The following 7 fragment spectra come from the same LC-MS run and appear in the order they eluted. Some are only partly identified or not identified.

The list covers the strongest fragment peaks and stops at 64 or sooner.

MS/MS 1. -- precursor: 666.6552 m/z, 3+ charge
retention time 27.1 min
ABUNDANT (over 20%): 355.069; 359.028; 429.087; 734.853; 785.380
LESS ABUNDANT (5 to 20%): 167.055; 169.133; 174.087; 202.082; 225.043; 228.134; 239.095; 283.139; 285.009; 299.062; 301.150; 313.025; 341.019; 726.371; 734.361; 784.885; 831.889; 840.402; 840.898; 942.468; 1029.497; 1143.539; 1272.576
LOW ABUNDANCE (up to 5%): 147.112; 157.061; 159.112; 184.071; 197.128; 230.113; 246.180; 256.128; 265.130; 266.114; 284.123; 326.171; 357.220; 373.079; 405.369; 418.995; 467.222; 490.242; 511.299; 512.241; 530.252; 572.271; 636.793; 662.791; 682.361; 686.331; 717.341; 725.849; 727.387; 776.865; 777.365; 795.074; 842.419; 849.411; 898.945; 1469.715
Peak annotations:
  147.112 y1 +K
  246.180 y2 +V
  511.299 y4 +HQ
  942.468 y8
  1029.497 y9 +S
  1143.539 y10 +N
  572.271 y10++
  636.793 y11++ +E
  686.331 y12++ +V
  734.853 y13++ +P
  785.380 y14++ +T
  849.411 y15++ +Q
  898.945 y16++ +V
  202.082 b2 +NS
  301.150 b3 +V
  530.252 b5 +QT
  726.371 b7 +PV
  1272.576 b12
  357.220 y3-NH3
  725.849 y13-H2O++
  776.865 y14-NH3++
  840.402 y15-H2O++
  840.898 y15-NH3++
  184.071 b2-H2O
  283.139 b3-H2O
  284.123 b3-NH3
  512.241 b5-H2O
  174.087 a2
  169.133 int(PV-CO)
  197.128 int(PV)
  228.134 int(VQ)
  230.113 int(QT)
  326.171 int(PVE)
  777.365 y14-NH3++ isotope
Plausible peptides:
#1 NSVQTPVENSTN[Deamidated]SQHQVK, tentative, 55%
#2 NSVQTPVENSTNSQ[Deamidated]HQVK, tentative, 45%
Same sequence; the site is what is uncertain.

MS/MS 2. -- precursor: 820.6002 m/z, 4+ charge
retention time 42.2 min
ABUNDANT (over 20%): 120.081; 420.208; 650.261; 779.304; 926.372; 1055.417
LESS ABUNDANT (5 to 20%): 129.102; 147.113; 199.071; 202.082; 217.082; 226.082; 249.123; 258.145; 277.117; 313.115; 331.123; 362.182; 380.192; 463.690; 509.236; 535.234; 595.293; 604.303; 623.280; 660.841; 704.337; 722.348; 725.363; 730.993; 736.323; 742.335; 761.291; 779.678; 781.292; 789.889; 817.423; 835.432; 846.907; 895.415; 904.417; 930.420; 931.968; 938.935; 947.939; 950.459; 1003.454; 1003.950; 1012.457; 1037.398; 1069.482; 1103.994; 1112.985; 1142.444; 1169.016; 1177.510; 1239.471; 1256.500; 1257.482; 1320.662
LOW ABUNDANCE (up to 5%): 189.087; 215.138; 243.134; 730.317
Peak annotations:
  147.113 y1 +K
  420.208 y4 +GSE
  535.234 y5 +D
  650.261 y6 +D
  779.304 y7 +E
  926.372 y8 +F
  463.690 y8++
  1055.417 y9 +E
  1142.444 y10 +S
  1256.500 y11 +N
  243.134 b2 +EL
  380.192 b3 +H
  509.236 b4 +E
  623.280 b5 +N
  722.348 b6 +V
  835.432 b7 +L
  950.459 b8 +D
  604.303 b10++ +KE
  1320.662 b11 +L
  660.841 b11++
  725.363 b12++ +E
  789.889 b13++ +E
  846.907 b14++ +N
  904.417 b15++ +D
  947.939 b16++ +S
  1012.457 b17++ +E
  1069.482 b18++ +N
  1112.985 b19++ +S
  742.335 b19+++
  1177.510 b20++ +E
  129.102 y1-H2O
  258.145 y2-H2O
  761.291 y7-H2O
  1037.398 y9-H2O
  1239.471 y11-NH3
  362.182 b3-H2O
  704.337 b6-H2O
  817.423 b7-H2O
  595.293 b10-H2O++
  895.415 b15-H2O++
  938.935 b16-H2O++
  1003.454 b17-H2O++
  1003.950 b17-NH3++
  1103.994 b19-H2O++
  1169.016 b20-NH3++
  215.138 a2
  189.087 int(SE-CO)
  199.071 int(SE-H2O)
  202.082 int(NS)
  217.082 int(SE)
  249.123 int(EF-CO)
  277.117 int(EF)
  313.115 int(SEN-H2O)
  331.123 int(SEN)
  120.081 immonium F
Plausible peptides:
#1 ELHENVLDKELEENDSENSEFEDDGSEK, confident, 99%
Chemical formula: C134H203N35O61; Bonds covered: 23 of 27

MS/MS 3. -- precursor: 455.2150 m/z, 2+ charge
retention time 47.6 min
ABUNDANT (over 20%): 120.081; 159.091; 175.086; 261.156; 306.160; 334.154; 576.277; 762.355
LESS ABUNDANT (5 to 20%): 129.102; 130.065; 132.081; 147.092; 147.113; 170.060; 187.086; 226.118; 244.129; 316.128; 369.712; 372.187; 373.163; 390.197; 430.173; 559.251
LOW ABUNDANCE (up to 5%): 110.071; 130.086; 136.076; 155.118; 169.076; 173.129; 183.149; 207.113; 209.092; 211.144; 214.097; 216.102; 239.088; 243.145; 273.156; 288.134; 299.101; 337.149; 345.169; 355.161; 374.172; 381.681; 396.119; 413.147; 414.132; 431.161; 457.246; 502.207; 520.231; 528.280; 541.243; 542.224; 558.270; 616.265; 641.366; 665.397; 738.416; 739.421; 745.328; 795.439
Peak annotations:
  147.113 y1 +K
  261.156 y2 +N
  390.197 y3 +E
  576.277 y4 +W
  762.355 y5 +W
  381.681 y5++
  334.154 b2 +FW
  520.231 b3 +W
  129.102 y1-H2O
  130.086 y1-NH3
  243.145 y2-H2O
  244.129 y2-NH3
  372.187 y3-H2O
  558.270 y4-H2O
  559.251 y4-NH3
  745.328 y5-NH3
  306.160 a2
  288.134 int(WE-CO)
  316.128 int(WE)
  345.169 int(WW-CO)
  373.163 int(WW)
  430.173 int(WEN)
  502.207 int(WWE)
  120.081 immonium F
  159.091 immonium W
Plausible peptides:
#1 FWWENK, confident, 99%
Chemical formula: C46H56N10O10; Bonds covered: 5 of 5

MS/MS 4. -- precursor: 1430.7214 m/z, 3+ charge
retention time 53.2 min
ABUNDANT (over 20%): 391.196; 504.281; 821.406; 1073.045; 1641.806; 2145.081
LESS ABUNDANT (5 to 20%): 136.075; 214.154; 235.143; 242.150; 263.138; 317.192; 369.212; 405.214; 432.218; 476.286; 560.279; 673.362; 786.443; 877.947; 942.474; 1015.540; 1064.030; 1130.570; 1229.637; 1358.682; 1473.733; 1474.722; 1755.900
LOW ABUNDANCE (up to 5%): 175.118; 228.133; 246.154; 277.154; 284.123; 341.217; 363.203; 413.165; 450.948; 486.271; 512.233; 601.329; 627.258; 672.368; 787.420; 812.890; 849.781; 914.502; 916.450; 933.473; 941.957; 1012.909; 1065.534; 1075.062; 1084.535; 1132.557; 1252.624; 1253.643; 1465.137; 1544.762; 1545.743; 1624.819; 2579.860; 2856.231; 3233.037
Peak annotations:
  175.118 y1 +R
  246.154 y2 +A
  317.192 y3 +A
  432.218 y4 +D
  560.279 y5 +Q
  673.362 y6 +L
  786.443 y7 +L
  914.502 y8 +Q
  1015.540 y9 +T
  1130.570 y10 +D
  1229.637 y11 +V
  1358.682 y12 +E
  1473.733 y13 +D
  1544.762 y14 +A
  1641.806 y15 +P
  821.406 y15++
  877.947 y16++ +L
  942.474 y17++ +Q[Deamidated]
  2145.081 b18
  1073.045 b18++
  812.890 y15-NH3++
  933.473 y17-H2O++
  214.154 int(QL-CO)
  235.143 int(YV-CO)
  242.150 int(QL)
  263.138 int(YV)
  284.123 int(PAD)
  413.165 int(PADE)
  512.233 int(PADEV)
  627.258 int(PADEVD)
  136.075 immonium Y
Plausible peptides:
#1 YPHMLSVKNC[Carbamidomethyl]FIRGSVVRYVQ[Deamidated]LPADEVDTQLLQDAAR, tentative, 60%
#2 YPHMLSVKN[Deamidated]C[Carbamidomethyl]FIRGSVVRYVQLPADEVDTQLLQDAAR, doubtful, 25%
#3 YPHMLSVKNC[Carbamidomethyl]FIRGSVVRYVQLPADEVDTQLLQDAAR at M+1, doubtful, 15%

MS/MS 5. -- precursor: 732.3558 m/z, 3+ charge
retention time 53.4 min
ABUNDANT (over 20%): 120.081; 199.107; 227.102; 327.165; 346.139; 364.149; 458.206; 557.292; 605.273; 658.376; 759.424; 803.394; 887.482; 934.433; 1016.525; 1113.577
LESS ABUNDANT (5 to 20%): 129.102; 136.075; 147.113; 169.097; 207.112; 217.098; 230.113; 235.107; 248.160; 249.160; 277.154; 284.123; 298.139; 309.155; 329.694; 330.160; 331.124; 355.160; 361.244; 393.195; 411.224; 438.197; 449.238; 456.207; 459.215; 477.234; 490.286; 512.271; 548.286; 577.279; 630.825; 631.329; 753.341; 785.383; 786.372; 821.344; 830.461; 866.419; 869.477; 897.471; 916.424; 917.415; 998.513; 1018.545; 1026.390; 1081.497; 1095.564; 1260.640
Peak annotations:
  147.113 y1 +K
  248.160 y2 +T
  361.244 y3 +I
  490.286 y4 +E
  658.376 y6 +PA
  329.694 y6++
  759.424 y7 +T
  830.461 y8 +A
  887.482 y9 +G
  1016.525 y10 +E
  1113.577 y11 +P
  557.292 y11++
  1260.640 y12 +F
  630.825 y12++
  235.107 b2 +FS
  364.149 b3 +E
  477.234 b4 +L
  803.394 b7 +PTQ
  934.433 b8 +M
  1081.497 b9 +F
  129.102 y1-H2O
  869.477 y9-H2O
  998.513 y10-H2O
  1095.564 y11-H2O
  548.286 y11-H2O++
  217.098 b2-H2O
  346.139 b3-H2O
  785.383 b7-H2O
  786.372 b7-NH3
  916.424 b8-H2O
  207.112 a2
  449.238 a4
  169.097 int(PA)
  199.107 int(PT)
  227.102 int(PE)
  230.113 int(TQ)
  284.123 int(PEG)
  298.139 int(PAE)
  309.155 int(PTQ-H2O)
  327.165 int(PTQ)
  355.160 int(PEGA)
  411.224 int(PAEI)
  456.207 int(PEGAT)
  458.206 int(PTQM)
  512.271 int(PAEIT)
  605.273 int(PTQMF)
  120.081 immonium F
  631.329 y12++ isotope
Plausible peptides:
#1 FSELPTQMFPEGATPAEITK at M+1, fairly confident, 90%
Chemical formula: C99H152N22O32S; Bonds covered: 15 of 19

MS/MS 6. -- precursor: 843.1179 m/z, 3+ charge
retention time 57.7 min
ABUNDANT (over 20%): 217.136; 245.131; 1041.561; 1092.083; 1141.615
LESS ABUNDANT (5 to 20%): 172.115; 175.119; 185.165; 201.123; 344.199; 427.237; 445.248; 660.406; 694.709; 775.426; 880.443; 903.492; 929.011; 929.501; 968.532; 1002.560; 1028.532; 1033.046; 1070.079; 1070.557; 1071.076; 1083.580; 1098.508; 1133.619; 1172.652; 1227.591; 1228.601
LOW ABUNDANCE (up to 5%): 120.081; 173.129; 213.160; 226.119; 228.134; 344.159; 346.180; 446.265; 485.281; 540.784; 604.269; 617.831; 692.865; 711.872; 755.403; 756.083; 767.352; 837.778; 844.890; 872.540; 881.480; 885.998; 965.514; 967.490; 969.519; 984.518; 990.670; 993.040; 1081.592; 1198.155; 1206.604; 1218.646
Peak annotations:
  175.119 y1 +R
  446.265 y4 +TAV
  660.406 y6 +TL
  775.426 y7 +D
  903.492 y8 +Q
  1002.560 y9 +V
  1172.652 y11 +GI
  929.011 y17++
  993.040 y18++ +Q
  1041.561 y19++ +P
  1092.083 y20++ +T
  1141.615 y21++ +V
  1198.155 y22++ +I
  245.131 b2 +MI
  344.199 b3 +V
  445.248 b4 +T
  984.518 b18++
  1033.046 y19-NH3++
  1083.580 y20-NH3++
  427.237 b4-H2O
  217.136 a2
  173.129 int(VT-CO)
  185.165 int(IV-CO)
  201.123 int(VT)
  213.160 int(IV)
  226.119 int(PQ)
  228.134 int(VQ)
Plausible peptides:
#1 MIVTPQSNRPVMGIVQDTLTAVR at M+1, fairly confident, 90%
Chemical formula: C108H188N32O33S2; Bonds covered: 14 of 22

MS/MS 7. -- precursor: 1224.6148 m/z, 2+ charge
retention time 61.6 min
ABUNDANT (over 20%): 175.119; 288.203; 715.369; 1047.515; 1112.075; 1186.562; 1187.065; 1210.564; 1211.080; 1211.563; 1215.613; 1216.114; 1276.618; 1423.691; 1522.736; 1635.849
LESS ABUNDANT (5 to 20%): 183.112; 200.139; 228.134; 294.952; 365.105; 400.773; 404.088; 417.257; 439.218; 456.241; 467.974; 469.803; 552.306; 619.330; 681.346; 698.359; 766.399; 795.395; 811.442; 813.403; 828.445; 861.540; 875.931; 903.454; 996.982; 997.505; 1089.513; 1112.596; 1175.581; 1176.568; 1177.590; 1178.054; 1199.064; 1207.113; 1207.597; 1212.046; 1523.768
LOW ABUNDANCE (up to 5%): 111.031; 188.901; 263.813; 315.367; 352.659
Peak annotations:
  175.119 y1 +R
  417.257 y3 +NK
  619.330 y5 +MA
  766.399 y6 +F
  903.454 y7 +H
  1047.515 y9 +GS
  1175.581 y10 +Q
  1276.618 y11 +T
  1423.691 y12 +F
  1522.736 y13 +V
  1635.849 y14 +L
  875.931 y15++ +D
  228.134 b2 +QV
  456.241 b4 +LD
  698.359 b6 +LE
  813.403 b7 +D
  439.218 b4-NH3
  552.306 b5-NH3
  681.346 b6-NH3
  795.395 b7-H2O
  200.139 a2
  1215.613 p-H2O++
  1216.114 p-NH3++
Plausible peptides:
#1 QVLDLEDLVFTQGSHFMANKR, confident, 99%
Chemical formula: C108H170N30O33S; Bonds covered: 14 of 20

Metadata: Taxon: Homo sapiens. The protein sample was treated with trypsin for digestion. The data were collected using HCD fragmentation.